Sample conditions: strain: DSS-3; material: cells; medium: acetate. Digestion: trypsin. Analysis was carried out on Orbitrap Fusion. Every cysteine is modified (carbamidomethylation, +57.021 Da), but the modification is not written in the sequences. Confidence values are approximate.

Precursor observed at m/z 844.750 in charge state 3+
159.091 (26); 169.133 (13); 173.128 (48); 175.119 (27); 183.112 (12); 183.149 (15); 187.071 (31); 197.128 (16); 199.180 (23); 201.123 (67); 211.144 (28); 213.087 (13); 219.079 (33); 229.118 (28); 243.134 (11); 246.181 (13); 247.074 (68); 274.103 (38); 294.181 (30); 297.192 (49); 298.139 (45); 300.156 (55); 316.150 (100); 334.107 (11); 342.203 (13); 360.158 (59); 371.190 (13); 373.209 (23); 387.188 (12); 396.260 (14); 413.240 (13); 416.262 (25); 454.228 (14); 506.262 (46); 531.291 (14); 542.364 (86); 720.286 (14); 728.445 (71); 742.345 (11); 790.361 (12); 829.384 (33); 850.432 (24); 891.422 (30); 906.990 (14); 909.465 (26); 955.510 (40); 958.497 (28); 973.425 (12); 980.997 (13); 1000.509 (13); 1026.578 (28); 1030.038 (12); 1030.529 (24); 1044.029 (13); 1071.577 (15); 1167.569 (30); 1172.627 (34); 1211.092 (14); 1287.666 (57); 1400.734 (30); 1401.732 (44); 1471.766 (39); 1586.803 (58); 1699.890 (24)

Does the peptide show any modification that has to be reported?
No, none to report.

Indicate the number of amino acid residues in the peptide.
23 residues.

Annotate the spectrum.
ion	m/z
y2	246.181
y5	542.364
y6	728.445
y8	958.497
y9	1071.577
y10	1172.627
y11	1287.666
y12	1400.734
y13	1471.766
y14	1586.803
y15	1699.890
y16^2+	906.990
b2	201.123
b3	316.150
b7	720.286
b2-H2O	183.112
b3-H2O	298.139
a2	173.128
int GE	187.071
int MS	219.079
int EL	243.134
int DM	247.074
int SGE	274.103
int PAK	297.192
int SDM	334.107
int LLD	342.203
int SGEL	387.188
int PAKV	396.260
int GELL	413.240
imm W	159.091
y12 isotope	1401.732

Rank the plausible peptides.
ISDMSGELLDALDTLDDWPAKVK - 90%
Another precursor seems to contribute: IDAATLPLVPVIQQALTSGDDGALR [z=3] - y1 175.119, b2 229.118, b3 300.156, b4 371.190, y4 416.262, y5 531.291